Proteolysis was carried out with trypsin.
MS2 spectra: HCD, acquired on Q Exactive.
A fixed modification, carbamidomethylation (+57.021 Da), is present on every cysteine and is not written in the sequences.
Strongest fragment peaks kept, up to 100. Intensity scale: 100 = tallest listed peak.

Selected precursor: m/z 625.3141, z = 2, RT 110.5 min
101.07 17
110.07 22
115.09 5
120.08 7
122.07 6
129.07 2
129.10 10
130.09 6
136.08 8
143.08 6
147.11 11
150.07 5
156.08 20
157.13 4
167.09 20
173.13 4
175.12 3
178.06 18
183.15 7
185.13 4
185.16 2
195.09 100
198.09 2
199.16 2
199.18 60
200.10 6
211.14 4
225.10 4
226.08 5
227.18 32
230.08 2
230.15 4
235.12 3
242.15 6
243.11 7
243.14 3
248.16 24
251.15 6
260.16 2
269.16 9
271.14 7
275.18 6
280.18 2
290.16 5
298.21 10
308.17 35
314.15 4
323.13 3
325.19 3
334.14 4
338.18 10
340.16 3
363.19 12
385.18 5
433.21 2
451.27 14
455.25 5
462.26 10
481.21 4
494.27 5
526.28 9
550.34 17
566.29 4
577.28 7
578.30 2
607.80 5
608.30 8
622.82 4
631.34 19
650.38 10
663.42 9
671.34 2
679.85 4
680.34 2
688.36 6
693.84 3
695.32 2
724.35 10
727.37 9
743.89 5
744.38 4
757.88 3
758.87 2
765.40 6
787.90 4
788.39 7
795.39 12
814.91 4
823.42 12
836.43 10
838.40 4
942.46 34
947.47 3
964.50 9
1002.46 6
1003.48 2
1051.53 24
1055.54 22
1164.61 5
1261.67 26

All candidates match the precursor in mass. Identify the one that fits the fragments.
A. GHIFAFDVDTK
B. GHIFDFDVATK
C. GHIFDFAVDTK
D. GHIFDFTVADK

The peptide is GHIFAFDVDTK (A). Matched b and y ion counts: 13 for A, 8 for B, 10 for C and 6 for D.

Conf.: firm
Interpreted peaks: imm H (110.07), imm F (120.08), y1-H2O (129.10), y1-NH3 (130.09), y1 (147.11), a2 (167.09), b2 (195.09), y2-H2O (230.15), y2 (248.16), a3 (280.18), b3-H2O (290.16), b3 (308.17), internal AFD (334.14), y3 (363.19), internal AFDV (433.21), y4 (462.26), b5 (526.28), y5 (577.28), y6 (724.35), y7 (795.39), y8 (942.46), b9 (1002.46), y9 (1055.54)